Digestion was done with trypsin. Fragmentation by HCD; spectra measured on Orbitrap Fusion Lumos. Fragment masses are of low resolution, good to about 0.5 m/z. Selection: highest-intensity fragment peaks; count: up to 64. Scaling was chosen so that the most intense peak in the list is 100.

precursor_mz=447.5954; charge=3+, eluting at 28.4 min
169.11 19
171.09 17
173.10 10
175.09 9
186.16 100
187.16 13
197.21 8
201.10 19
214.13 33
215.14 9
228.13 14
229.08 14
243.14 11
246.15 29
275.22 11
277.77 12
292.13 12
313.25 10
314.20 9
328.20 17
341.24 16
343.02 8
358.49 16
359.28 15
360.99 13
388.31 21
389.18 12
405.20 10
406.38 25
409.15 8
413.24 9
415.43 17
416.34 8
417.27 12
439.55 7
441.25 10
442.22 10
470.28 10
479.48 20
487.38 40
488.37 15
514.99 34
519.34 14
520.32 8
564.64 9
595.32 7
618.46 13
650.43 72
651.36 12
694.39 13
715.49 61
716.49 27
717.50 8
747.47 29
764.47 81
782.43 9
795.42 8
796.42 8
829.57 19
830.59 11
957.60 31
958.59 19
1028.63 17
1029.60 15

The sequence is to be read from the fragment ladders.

The neutral mass calculated from the precursor m/z 447.5954 and charge 3+ is 1339.764 Da.

Reading from the C-terminal end, the y series starts at water plus a proton (19.018):
y2 275.22: +256.20 = tentatively K/Q + K/Q
y3 388.31: +113.09 = L/I
y4 487.38: +99.07 = V
y5 618.46: +131.08 = M
y6 715.49: +97.03 = P
y7 829.57: +114.08 = N
y? 957.60: +128.03 = a gap, perhaps K/Q, or A + G
y? 1028.63: +71.03 = A
Delta mass, final y ion to intact peptide (MH+): 312.14 = tentatively R + R

The b series goes from the N-terminus, and its starting value is a proton (1.007):
b2 214.13: +213.12 = a gap, perhaps G + R, or N + V
b3 313.25: +99.12 = V
b? 441.25: +128.00 = a gap, perhaps K/Q, or A + G

Across the two ladders, b 441.25 to the complement of y 957.60: 57.07 = G
Across the two ladders, b 441.25 to the complement of y 829.57: 70.96 = A

Putting the steps together: [213.12 Da]VAGANPMVL[256.20 Da]. This is not a full sequence. L stands for leucine or isoleucine, which have the same mass.

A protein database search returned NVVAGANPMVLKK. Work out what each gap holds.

NV accounts for the 213.12 gap (calc. 213.111).
KK accounts for the 256.20 gap (calc. 256.190).
The peptide's calculated mass is 1339.765 Da.

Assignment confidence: 99%
Interpreted peaks:
ion	m/z
a2	186.16
b2-NH3	197.21
b2	214.13
y2	275.22
b3	313.25
y6(2+)	358.49
y3	388.31
a5	413.24
y7(2+)	415.43
b5	441.25
y9(2+)	479.48
y4	487.38
y4 iso1	488.37
y10(2+)	514.99
y11(2+)	564.64
y5	618.46
y6	715.49
y6 iso1	716.49
y7	829.57
y7 iso1	830.59
y9	957.60
y9 iso1	958.59
y10	1028.63